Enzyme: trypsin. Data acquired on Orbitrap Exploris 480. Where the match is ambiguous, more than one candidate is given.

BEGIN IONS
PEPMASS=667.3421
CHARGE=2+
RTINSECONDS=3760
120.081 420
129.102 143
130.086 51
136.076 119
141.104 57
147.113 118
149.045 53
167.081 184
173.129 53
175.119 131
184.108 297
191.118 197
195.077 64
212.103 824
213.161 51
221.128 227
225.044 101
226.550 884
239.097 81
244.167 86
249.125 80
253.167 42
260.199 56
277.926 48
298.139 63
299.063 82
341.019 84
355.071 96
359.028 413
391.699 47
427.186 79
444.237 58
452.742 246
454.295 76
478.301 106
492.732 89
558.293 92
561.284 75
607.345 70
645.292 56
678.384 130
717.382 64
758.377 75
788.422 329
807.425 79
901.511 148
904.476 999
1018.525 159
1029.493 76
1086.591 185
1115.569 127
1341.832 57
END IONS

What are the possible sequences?
1) FAPNPEAEAFLK, very strong

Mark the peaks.
| m/z | ion |
|---|---|
| 147.113 | y1 +K |
| 260.199 | y2 +L |
| 478.301 | y4 +AF |
| 607.345 | y5 +E |
| 678.384 | y6 +A |
| 807.425 | y7 +E |
| 904.476 | y8 +P |
| 452.742 | y8++ |
| 1018.525 | y9 +N |
| 1115.569 | y10 +P |
| 558.293 | y10++ |
| 129.102 | y1-H2O |
| 130.086 | y1-NH3 |
| 444.237 | y8-NH3++ |
| 191.118 | a2 |
| 298.139 | int(PEA) |
| 427.186 | int(PEAE) |
| 645.292 | int(PEAEAF) |
| 120.081 | imm. F |

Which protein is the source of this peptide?
NADPH--cytochrome P450 reductase (FOMPIDRAFT_159000, S8EQ94, Fomitopsis schrenkii), residues 381 to 392.

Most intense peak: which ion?
At m/z 904.476 the ion is y8, which denotes the last 8 residues (PEAEAFLK), charge 1+.